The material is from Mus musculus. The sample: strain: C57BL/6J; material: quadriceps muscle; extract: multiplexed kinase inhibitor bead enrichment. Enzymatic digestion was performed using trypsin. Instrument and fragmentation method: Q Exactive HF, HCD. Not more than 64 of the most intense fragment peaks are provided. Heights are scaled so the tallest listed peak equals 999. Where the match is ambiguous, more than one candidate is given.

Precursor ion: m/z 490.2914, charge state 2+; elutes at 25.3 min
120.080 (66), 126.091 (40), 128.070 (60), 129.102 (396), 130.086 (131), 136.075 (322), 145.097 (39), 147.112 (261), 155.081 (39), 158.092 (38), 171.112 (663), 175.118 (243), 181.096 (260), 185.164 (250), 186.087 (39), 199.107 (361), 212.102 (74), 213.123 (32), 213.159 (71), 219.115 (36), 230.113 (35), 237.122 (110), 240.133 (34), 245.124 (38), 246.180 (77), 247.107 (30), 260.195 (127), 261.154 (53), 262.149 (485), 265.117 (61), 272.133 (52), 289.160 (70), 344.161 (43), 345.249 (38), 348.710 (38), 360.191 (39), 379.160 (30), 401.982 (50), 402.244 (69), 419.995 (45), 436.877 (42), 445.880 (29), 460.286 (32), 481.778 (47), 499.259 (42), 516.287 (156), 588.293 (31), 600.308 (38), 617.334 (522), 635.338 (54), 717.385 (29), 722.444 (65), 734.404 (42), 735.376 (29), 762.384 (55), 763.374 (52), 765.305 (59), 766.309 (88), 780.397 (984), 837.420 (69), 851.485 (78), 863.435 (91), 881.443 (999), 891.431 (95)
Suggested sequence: KEYTIVVK
How sure: 99%
Lower-ranked matches: none close
Share of listed intensity explained: 24%; Bonds covered: 5 of 7; Organism: Mus musculus; Measured neutral mass: 978.568 Da; Residues whose order the peaks leave open: Y3-I5
Fragment assignments: 617.334 -> b5-H2O; 129.102 -> y1-H2O; 136.075 -> Y immonium; 147.112 -> y1; 130.086 -> y1-NH3; 851.485 -> y7; 246.180 -> y2; 722.444 -> y6; 635.338 -> b5; 481.778 -> parent-NH3++; 734.404 -> b6; 345.249 -> y3; 240.133 -> b2-H2O; 717.385 -> b6-NH3